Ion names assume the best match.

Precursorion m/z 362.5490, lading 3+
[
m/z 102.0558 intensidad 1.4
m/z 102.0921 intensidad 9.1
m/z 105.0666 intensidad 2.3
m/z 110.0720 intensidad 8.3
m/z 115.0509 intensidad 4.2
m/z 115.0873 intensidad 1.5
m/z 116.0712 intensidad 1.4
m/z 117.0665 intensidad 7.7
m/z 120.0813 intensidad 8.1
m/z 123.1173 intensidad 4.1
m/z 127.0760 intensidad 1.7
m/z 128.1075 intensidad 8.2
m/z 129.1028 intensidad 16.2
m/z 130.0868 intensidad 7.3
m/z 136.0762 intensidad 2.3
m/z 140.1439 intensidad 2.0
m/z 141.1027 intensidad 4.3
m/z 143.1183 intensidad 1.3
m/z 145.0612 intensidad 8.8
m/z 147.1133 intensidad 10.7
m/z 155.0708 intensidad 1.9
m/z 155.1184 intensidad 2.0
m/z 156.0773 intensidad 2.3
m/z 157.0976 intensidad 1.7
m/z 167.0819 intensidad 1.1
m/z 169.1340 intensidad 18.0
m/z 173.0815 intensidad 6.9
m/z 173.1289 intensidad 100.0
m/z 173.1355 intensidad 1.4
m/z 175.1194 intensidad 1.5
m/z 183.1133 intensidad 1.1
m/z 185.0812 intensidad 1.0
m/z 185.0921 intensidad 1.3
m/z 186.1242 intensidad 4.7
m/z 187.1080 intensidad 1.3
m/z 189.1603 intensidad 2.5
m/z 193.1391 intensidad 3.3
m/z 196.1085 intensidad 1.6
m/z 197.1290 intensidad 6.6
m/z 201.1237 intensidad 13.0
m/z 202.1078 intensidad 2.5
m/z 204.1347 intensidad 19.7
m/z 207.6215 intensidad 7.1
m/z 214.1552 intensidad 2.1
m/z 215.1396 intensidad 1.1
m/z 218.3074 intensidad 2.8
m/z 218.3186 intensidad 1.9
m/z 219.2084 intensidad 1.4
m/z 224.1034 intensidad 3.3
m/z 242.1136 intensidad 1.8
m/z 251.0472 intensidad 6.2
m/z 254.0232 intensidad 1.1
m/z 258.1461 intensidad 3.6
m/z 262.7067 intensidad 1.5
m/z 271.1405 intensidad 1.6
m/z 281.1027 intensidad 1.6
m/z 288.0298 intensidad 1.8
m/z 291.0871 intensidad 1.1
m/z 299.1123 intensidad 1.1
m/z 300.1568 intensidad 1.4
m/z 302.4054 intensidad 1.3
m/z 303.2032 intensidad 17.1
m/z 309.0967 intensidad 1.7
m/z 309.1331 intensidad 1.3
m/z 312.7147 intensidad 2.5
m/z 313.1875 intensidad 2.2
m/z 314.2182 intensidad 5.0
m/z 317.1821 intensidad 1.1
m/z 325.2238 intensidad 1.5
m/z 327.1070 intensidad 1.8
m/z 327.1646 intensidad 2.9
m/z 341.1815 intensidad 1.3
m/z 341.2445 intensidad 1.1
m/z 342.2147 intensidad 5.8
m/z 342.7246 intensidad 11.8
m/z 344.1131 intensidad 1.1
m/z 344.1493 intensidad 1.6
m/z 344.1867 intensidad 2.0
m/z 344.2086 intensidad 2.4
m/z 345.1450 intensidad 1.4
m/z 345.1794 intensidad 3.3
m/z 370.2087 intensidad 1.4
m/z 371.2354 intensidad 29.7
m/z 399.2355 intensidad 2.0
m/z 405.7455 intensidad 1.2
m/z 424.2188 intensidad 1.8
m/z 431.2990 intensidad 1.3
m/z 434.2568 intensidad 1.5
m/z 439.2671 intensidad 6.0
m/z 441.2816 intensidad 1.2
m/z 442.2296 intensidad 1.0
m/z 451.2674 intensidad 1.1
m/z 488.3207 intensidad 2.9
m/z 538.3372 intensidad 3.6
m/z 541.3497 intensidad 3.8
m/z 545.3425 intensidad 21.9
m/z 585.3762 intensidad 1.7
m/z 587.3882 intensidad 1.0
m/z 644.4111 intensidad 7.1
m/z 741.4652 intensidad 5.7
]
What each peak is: 147.1133 y1+; 204.1347 y2+; 303.2032 y3+; 545.3425 y4+; 644.4111 y5+; 741.4652 y6+; 371.2354 y6++; 201.1237 b2+; 258.1461 b3+; 345.1794 b4+; 442.2296 b5+; 129.1028 y1-H2O+; 130.0868 y1-NH3+; 186.1242 y2-H2O+; 187.1080 y2-NH3+; 405.7455 y7-H2O++; 434.2568 y8-H2O++; 183.1133 b2-H2O+; 327.1646 b4-H2O+; 424.2188 b5-H2O+; 173.1289 a2+; 317.1821 a4+; 117.0665 GS-CO internal; 145.0612 GS internal; 157.0976 VG internal; 167.0819 SP-H2O internal; 169.1340 PV-CO internal; 185.0921 SP internal; 197.1290 PV internal; 224.1034 GSP-H2O internal; 242.1136 GSP internal; 314.2182 VK(gg)-CO internal; 341.1815 GSPV internal; 342.2147 VK(gg) internal; 399.2355 K(gg)VG internal; 439.2671 PVK(gg) internal; 441.2816 VK(gg)V internal; 538.3372 PVK(gg)V internal
Match: SIGSPVK(gg)VGK 99%
PTMs: a diglycine remnant of ubiquitin on K7
Monoisotopic mass: 1084.6241 Da
Mass error: +1.0 ppm
Cleavages seen: 8 of 9
Taxon: Homo sapiens
Neutral mass: 1084.625 Da

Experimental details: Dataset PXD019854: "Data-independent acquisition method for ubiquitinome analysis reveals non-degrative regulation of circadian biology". The sample is from Homo sapiens. Conditions of this sample: strain: U2OS; material: cells; treatment: MG132 (proteasome inhibitor); dose: 10 µM; time: 4 h; medium: DMEM with 10% fetal bovine serum; extract: diGly (K-ε-GG) antibody enrichment; fraction: pool P2. Digested with trypsin. The instrument in this experiment was Q Exactive; ions were fragmented by HCD.